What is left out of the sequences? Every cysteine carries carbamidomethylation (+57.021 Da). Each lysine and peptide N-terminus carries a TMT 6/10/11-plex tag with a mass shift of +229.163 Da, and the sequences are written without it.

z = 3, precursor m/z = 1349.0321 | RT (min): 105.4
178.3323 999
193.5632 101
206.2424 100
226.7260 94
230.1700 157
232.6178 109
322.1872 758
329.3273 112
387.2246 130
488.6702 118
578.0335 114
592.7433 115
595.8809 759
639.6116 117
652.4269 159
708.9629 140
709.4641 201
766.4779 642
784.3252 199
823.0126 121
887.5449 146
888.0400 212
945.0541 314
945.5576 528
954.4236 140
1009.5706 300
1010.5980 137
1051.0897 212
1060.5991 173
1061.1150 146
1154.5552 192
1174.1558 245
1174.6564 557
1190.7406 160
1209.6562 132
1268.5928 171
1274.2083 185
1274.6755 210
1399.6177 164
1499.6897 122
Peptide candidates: {"KKMDLIDLEDETIDAEVMNSLAVTMDDFR": "very strong"}
Modifications: only the fixed ones
Chemical formula: C166[13C]12H293N38[15N]3O58S3
Monoisotopic mass: 4044.0714 Da
Precursor error: +0.8 ppm
Intensity explained: 70%
Protein match: Transitional endoplasmic reticulum ATPase (VCP, P55072)
Residues: 425-453
Taxon: Homo sapiens
Fragment annotation:
* 595.8809 = b4²⁺
* 322.1872 = y2
* 766.4779 = b7²⁺
* 1174.6564 = b14²⁺+i
* 945.5576 = b10²⁺+i
* 945.0541 = b10²⁺
* 1009.5706 = b11²⁺
* 1174.1558 = b14²⁺
* 1051.0897 = b12-H2O²⁺
* 888.0400 = b9²⁺+i
* 709.4641 = b6²⁺+i
* 784.3252 = y6
* 1154.5552 = y10
* 1274.2083 = b16²⁺
* 1268.5928 = y11
* 1399.6177 = y12
* 1190.7406 = b4
* 652.4269 = b5²⁺
* 230.1700 = whole tag
* 887.5449 = b9²⁺
* 954.4236 = y8
* 708.9629 = b6²⁺
* 1209.6562 = b15²⁺
* 823.0126 = b8²⁺

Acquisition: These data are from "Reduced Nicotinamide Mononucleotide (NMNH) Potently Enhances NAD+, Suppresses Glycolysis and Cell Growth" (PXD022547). The sample was prepared from Homo sapiens. Conditions of this sample: material: cultured cells. Digested with trypsin. Instrument = Orbitrap Fusion Lumos; fragmentation = HCD.